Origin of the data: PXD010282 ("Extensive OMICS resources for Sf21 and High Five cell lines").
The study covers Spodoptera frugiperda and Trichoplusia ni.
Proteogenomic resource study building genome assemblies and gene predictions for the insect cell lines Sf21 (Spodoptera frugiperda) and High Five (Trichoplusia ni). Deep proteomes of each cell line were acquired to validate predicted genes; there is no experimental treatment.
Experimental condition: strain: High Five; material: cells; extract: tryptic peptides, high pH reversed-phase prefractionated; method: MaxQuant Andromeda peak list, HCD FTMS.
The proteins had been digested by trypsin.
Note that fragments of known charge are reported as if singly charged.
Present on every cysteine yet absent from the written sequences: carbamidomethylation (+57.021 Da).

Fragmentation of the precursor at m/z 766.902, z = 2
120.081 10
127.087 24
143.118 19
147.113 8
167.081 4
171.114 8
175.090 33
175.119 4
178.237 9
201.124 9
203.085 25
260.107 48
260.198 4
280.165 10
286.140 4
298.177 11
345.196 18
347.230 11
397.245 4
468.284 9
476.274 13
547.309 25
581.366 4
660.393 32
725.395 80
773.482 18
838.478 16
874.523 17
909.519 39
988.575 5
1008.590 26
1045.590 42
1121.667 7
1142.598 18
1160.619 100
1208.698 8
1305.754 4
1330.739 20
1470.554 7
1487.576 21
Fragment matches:
y1 +K: 147.113
y2 +L: 260.198
y3 +S: 347.230
y4 +E: 476.274
y5 +A: 547.309
y6 +L: 660.393
y7 +I: 773.482
y8 +T: 874.523
y9 +N: 988.575
y10 +G: 1045.590
y11 +D: 1160.619
y13 +GI: 1330.739
b2 +AM: 203.085
b3 +G: 260.107
y11-H2O: 1142.598
a2: 175.090
int GI-CO: 143.118
int GI: 171.114
int SL: 201.124
int GID: 286.140
Best candidate: AMGIDGNTILAESLK, probability 99%
Mods: none
Elemental formula: C65H113N17O23S
Calculated mass: 1531.7916 Da
Bond coverage: 13 of 14
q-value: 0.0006
Precursor neutral mass: 1531.789 Da